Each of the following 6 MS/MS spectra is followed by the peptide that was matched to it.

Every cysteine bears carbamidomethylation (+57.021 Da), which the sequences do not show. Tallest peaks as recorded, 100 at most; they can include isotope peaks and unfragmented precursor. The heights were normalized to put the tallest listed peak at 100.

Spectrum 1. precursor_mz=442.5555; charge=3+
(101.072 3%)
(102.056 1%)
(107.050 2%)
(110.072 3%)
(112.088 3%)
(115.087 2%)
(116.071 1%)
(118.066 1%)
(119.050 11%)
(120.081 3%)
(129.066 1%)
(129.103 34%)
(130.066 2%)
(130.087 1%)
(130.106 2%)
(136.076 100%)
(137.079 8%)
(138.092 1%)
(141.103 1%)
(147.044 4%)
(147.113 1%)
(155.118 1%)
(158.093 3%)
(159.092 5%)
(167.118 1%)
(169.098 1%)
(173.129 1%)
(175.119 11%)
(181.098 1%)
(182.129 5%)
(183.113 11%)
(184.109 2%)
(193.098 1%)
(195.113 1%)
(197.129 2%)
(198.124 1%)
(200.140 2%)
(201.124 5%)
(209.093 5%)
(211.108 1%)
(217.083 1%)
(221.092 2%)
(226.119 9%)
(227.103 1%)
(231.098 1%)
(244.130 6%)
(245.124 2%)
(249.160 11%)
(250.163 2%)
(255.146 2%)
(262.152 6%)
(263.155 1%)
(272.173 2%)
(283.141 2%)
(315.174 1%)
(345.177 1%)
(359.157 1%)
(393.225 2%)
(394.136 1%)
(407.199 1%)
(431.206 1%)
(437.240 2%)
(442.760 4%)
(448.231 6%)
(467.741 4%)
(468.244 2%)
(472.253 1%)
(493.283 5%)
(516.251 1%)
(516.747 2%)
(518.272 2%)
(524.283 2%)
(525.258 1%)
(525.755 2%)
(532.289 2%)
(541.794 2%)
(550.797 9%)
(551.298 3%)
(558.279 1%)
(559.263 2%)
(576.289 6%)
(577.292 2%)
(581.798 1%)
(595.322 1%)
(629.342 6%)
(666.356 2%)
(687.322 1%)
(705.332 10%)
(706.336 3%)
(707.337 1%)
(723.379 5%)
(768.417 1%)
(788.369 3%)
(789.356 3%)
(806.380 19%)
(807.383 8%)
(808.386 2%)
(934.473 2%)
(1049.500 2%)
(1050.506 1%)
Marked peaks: y1 +R at 175.119, y2 +S at 262.152, y3 +W at 448.231, y4 +Q at 576.289, y5 +E at 705.332, y6 +T at 806.380, y7 +K at 934.473, y7^2+ at 467.741, y8 +D at 1049.500, y8^2+ at 525.258, y9^2+ +L at 581.798, y1-NH3 at 158.093, y2-NH3 at 245.124, y3-NH3 at 431.206, y4-H2O at 558.279, y4-NH3 at 559.263, y5-H2O at 687.322, y6-H2O at 788.369, y6-NH3 at 789.356, y8-H2O^2+ at 516.251, a2 at 249.160, internal TE at 231.098, internal DK at 244.130, internal DKT at 345.177, internal TEQ at 359.157, imm. Q at 101.072, imm. E at 102.056, imm. R-NH3 at 112.088, imm. Y at 136.076, imm. W at 159.092, imm. Y isotope at 137.079, a2 isotope at 250.163, y2 isotope at 263.155, y7^2+ isotope at 468.244, y8^2+ isotope at 525.755, y4 isotope at 577.292, y5 isotope at 706.336, y5 2nd isotope at 707.337, y6 isotope at 807.383, y6 2nd isotope at 808.386, y8 isotope at 1050.506
ID: YLDKTEQWSR - very high
Monoisotopic mass: 1324.6412 Da; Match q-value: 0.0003; From protein: C4a anaphylatoxin (LOC100059239, A0A9L0R7H5); Precursor neutral mass: 1324.645 Da; Residues the ladder does not order: none

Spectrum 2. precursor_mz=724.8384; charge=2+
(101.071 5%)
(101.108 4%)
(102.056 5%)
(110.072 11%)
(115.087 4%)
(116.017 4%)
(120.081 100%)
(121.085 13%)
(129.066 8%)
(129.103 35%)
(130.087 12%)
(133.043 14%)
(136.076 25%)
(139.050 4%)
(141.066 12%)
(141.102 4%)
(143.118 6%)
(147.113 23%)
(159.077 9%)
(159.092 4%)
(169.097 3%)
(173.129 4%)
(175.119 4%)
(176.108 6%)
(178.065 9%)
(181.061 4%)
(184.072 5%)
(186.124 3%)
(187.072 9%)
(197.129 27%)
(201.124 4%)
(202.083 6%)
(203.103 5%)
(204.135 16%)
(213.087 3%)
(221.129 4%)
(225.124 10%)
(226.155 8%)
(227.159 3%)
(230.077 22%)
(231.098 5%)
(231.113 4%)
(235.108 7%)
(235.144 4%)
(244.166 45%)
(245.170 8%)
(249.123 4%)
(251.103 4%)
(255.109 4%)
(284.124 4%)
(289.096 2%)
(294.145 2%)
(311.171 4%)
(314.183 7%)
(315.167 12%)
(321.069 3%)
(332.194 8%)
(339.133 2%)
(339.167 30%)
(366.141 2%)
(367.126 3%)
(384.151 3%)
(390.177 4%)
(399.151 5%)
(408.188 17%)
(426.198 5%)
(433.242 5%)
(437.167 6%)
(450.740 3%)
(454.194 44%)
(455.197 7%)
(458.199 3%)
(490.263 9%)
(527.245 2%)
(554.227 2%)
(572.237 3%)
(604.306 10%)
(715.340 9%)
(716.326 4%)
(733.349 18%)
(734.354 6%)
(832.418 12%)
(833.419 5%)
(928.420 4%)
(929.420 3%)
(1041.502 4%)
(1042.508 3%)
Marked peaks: y1 +K at 147.113, y2 +G at 204.135, y3 +Q at 332.194, y4 +T at 433.242, y5 +G at 490.263, y6 +N at 604.306, y7 +E at 733.349, y8 +V at 832.418, b2 +[Gln->pyro-Glu]-QI at 225.124, b3 +N at 339.167, b4 +D at 454.194, b6 +YV at 716.326, y1-H2O at 129.103, y1-NH3 at 130.087, y2-H2O at 186.124, y3-H2O at 314.183, y3-NH3 at 315.167, y6-NH3^2+ at 294.145, y7-H2O at 715.340, b4-NH3 at 437.167, a2 at 197.129, a3 at 311.171, a4 at 426.198, imm. Q at 101.071, imm. K at 101.108, imm. E at 102.056, imm. Y at 136.076, b4 isotope at 455.197, y7 isotope at 734.354, y8 isotope at 833.419
ID: [Gln->pyro-Glu]-QINDYVENGTQGK - very high
Monoisotopic mass: 1447.6579 Da; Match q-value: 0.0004; Precursor neutral mass: 1447.662 Da; Residues the ladder does not order: Q1-I2

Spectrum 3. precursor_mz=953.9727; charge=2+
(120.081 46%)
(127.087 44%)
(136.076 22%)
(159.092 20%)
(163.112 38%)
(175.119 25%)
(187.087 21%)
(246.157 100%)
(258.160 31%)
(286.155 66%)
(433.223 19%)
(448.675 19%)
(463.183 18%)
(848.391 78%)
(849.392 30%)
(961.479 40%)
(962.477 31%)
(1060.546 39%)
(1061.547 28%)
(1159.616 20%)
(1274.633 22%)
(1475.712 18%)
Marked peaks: y1 +R at 175.119, y2 +A at 246.157, y7 at 848.391, y8 +L at 961.479, y9 +V at 1060.546, y10 +V at 1159.616, y11 +D at 1274.633, b2 +VW at 286.155, b3 +F at 433.223, a2 at 258.160, internal FAED at 463.183, imm. F at 120.081, imm. W at 159.092, y7 isotope at 849.392, y8 isotope at 962.477, y9 isotope at 1061.547
ID: VWFAEDVVLPENFDAR - very high
Monoisotopic mass: 1905.9261 Da; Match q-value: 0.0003; From protein: Cathepsin B (CTSB, A0A3Q2LB56); Precursor neutral mass: 1905.931 Da; Residues the ladder does not order: V1-W2, A4-E5, P10-D14

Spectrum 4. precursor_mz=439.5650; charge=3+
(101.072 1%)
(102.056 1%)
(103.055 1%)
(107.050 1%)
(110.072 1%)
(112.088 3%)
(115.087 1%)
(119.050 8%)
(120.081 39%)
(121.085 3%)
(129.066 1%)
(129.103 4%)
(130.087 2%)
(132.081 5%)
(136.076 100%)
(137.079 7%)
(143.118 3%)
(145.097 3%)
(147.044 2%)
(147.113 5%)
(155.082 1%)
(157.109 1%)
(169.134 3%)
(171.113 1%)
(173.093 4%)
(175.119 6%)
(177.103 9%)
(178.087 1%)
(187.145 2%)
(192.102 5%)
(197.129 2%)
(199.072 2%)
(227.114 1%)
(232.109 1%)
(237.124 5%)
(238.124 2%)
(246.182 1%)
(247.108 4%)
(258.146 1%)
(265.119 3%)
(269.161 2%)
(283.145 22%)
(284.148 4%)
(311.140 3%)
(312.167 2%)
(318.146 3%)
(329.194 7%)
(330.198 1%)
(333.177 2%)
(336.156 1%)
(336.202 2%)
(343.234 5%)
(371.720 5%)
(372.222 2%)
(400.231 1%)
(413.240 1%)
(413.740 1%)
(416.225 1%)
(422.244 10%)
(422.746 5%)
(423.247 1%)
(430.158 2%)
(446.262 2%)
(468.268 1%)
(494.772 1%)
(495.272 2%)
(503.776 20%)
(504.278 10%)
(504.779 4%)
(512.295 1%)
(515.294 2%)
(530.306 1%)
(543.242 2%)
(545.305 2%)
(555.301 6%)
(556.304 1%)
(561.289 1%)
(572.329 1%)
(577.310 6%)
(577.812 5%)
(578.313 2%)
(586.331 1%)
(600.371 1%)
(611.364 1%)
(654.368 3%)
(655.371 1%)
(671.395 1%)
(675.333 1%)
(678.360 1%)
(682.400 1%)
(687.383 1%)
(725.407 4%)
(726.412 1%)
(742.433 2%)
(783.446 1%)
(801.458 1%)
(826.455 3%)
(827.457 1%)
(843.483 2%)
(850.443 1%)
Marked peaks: y1 +R at 175.119, y3 +PG at 329.194, y5 +SR at 572.329, y6 +V at 671.395, y6^2+ at 336.202, y7 +A at 742.433, y7^2+ at 371.720, y8 +T at 843.483, y8^2+ at 422.244, y9^2+ +Y at 503.776, y10^2+ +F at 577.310, b2 +YF at 311.140, y1-H2O at 157.109, y3-NH3 at 312.167, y4-NH3 at 468.268, y5-NH3 at 555.301, y6-NH3 at 654.368, y7-NH3 at 725.407, y8-NH3 at 826.455, y8-H2O^2+ at 413.240, y9-H2O^2+ at 494.772, a2 at 283.145, internal AV-CO at 143.118, internal TA-CO at 145.097, internal PG at 155.082, internal AV at 171.113, internal TA at 173.093, internal YT-CO at 237.124, internal YT-H2O at 247.108, internal AVS at 258.146, internal YT at 265.119, internal YTA-H2O at 318.146, internal YTA at 336.156, imm. R-NH3 at 112.088, imm. F at 120.081, imm. Y at 136.076, imm. F isotope at 121.085, imm. Y isotope at 137.079, internal YT-CO isotope at 238.124, a2 isotope at 284.148, y3 isotope at 330.198, y7^2+ isotope at 372.222, y8-H2O^2+ isotope at 413.740, y8^2+ isotope at 422.746, y8^2+ 2nd isotope at 423.247, y9^2+ isotope at 504.278, y9^2+ 2nd isotope at 504.779, y5-NH3 isotope at 556.304, y10^2+ isotope at 577.812, y10^2+ 2nd isotope at 578.313, y6-NH3 isotope at 655.371, y7-NH3 isotope at 726.412, y8-NH3 isotope at 827.457
ID: YFYTAVSRPGR - very high
Monoisotopic mass: 1315.6673 Da; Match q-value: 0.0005; Precursor neutral mass: 1315.673 Da; Residues the ladder does not order: S7-R8, P9-G10

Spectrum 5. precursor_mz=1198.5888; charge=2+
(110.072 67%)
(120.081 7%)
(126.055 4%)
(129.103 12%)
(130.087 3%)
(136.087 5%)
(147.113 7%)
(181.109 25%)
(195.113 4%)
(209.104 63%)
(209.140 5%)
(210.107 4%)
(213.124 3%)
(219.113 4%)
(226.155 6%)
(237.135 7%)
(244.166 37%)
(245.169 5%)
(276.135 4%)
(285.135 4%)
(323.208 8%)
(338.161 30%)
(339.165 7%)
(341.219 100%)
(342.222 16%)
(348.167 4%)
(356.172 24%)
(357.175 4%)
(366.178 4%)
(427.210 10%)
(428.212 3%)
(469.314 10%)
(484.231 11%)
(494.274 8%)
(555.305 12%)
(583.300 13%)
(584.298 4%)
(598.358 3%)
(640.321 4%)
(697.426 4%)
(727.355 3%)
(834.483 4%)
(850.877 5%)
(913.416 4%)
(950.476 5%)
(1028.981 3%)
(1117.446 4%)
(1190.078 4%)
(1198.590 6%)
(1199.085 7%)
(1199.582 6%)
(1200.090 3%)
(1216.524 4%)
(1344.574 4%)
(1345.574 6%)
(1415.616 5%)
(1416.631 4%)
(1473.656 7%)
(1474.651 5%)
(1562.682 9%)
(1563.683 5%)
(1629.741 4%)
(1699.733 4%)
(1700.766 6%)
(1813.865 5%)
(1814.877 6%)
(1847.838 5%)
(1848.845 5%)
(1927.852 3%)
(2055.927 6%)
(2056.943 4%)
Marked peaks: y1 +K at 147.113, y2 +P at 244.166, y3 +P at 341.219, y4 +K at 469.314, y5 +E at 598.358, y6 +V at 697.426, y7 +H at 834.483, y18 at 1813.865, b2 +HA at 209.104, b3 +F at 356.172, b4 +A at 427.210, b5 +G at 484.231, b6 +V at 583.300, b7 +G at 640.321, b8 +S at 727.355, b10 +GE at 913.416, b15 at 1344.574, b16 +A at 1415.616, b17 +F at 1562.682, b18 +H at 1699.733, b20 +VE at 1927.852, y1-H2O at 129.103, y1-NH3 at 130.087, y2-H2O at 226.155, y3-H2O at 323.208, b3-H2O at 338.161, a2 at 181.109, a6 at 555.305, parent-NH3^2+ at 1190.078, parent^2+ at 1198.590, internal PP at 195.113, internal HV-CO at 209.140, internal AF at 219.113, internal HV at 237.135, internal FAG at 276.135, internal FH at 285.135, internal HVE-H2O at 348.167, internal HVE at 366.178, internal HVEK at 494.274, imm. H at 110.072, imm. F at 120.081, b2 isotope at 210.107, y2 isotope at 245.169, b3-H2O isotope at 339.165, y3 isotope at 342.222, b3 isotope at 357.175, b4 isotope at 428.212, b6 isotope at 584.298, parent^2+ isotope at 1199.085, parent^2+ 2nd isotope at 1199.582, parent^2+ 3rd isotope at 1200.090, b15 isotope at 1345.574, b16 isotope at 1416.631, b17 isotope at 1563.683, y18 isotope at 1814.877
ID: HAFAGVGSGESASGEAFHVEKPPK - very high
Monoisotopic mass: 2395.1557 Da; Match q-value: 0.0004; From protein: Alpha-2-HS-glycoprotein (AHSG, A0A5F5Q0V8); Precursor neutral mass: 2395.163 Da; Residues the ladder does not order: H1-A2, G9-E10, S11-E15

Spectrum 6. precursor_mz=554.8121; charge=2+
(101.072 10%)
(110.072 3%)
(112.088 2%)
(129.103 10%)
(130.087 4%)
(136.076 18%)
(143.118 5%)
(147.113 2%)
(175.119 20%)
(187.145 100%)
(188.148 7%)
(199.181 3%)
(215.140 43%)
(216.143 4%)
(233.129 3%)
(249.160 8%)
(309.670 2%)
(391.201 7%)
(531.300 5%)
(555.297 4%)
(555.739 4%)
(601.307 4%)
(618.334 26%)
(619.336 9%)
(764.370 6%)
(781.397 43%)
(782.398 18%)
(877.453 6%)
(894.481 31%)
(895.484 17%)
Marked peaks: y1 +R at 175.119, y4 +NNK at 531.300, y5 +S at 618.334, y5^2+ at 309.670, y6 +Y at 781.397, y6^2+ at 391.201, y7 +I at 894.481, b2 +TL at 215.140, y5-NH3 at 601.307, y6-NH3 at 764.370, y7-NH3 at 877.453, a2 at 187.145, imm. R-NH3 at 112.088, imm. Y at 136.076, a2 isotope at 188.148, b2 isotope at 216.143, y5 isotope at 619.336, y6 isotope at 782.398, y7 isotope at 895.484
ID: TLIYSNNKR - very high
Monoisotopic mass: 1107.6037 Da; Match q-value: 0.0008; From protein: Immmunoglobulin lambda light chain variable region (IGL, A0A0A1E458); Precursor neutral mass: 1107.610 Da; Residues the ladder does not order: T1-L2, N6-K8

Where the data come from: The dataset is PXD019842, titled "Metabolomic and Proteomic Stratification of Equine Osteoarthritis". Species: Equus caballus. The proteins underwent trypsin digestion. For these measurements the instrument was Q Exactive.